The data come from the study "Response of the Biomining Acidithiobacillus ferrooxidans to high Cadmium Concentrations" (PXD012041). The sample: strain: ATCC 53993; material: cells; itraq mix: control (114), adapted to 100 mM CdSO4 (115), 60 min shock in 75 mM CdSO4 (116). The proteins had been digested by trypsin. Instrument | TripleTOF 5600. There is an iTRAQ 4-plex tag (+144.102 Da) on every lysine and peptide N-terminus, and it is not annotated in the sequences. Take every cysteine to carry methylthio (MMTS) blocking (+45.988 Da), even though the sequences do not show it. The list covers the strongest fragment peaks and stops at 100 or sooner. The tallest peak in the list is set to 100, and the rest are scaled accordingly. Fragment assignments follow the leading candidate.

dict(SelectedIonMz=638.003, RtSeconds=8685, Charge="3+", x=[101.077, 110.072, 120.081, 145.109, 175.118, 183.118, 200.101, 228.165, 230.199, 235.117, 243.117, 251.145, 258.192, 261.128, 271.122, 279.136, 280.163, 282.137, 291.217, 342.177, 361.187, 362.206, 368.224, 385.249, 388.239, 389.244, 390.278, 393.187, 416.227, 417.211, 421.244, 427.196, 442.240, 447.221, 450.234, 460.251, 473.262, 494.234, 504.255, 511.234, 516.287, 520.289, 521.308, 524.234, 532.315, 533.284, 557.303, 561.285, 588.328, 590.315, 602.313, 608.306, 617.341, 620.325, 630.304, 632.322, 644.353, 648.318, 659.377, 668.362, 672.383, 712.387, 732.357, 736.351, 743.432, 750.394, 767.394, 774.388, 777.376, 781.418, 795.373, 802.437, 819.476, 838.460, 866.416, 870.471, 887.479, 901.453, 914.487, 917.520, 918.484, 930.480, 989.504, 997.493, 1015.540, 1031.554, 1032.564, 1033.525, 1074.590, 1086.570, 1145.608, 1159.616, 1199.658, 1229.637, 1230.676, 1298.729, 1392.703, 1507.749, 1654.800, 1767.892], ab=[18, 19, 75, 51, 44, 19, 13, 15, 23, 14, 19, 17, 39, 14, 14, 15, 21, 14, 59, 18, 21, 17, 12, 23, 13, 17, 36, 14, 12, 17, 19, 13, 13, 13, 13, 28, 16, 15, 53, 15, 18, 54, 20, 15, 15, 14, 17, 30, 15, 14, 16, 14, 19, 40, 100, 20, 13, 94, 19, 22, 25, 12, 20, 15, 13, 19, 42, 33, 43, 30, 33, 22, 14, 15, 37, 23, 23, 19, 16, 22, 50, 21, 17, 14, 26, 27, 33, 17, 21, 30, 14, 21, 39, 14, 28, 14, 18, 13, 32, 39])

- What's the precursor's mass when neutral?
  Computed: 1910.987 Da. Method: (m/z − 1.00728) × 3.

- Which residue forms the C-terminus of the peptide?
  Residue: arginine (R).

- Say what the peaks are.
  120.081 imm. F; 520.289 b3; 145.109 tag ion; 175.118 y1; 258.192 b1; 1032.564 y8-H2O 13C; 1654.800 y13; 1031.554 y8-H2O; 385.249 y3; 230.199 a1; 802.437 y6-NH3; 930.480 y7-H2O; 732.357 b5-H2O; 632.322 precursor-NH3^3; 750.394 b5; 1392.703 y11; 532.315 y4; 1145.608 y9-NH3; 819.476 y6; 1507.749 y12; 368.224 y3-NH3

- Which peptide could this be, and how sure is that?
  LFDETLTEMRFPLR - 99%

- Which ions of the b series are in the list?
  b1, b3 and b5.

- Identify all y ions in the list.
  y1, y3, y4, y6, y11, y12 and y13.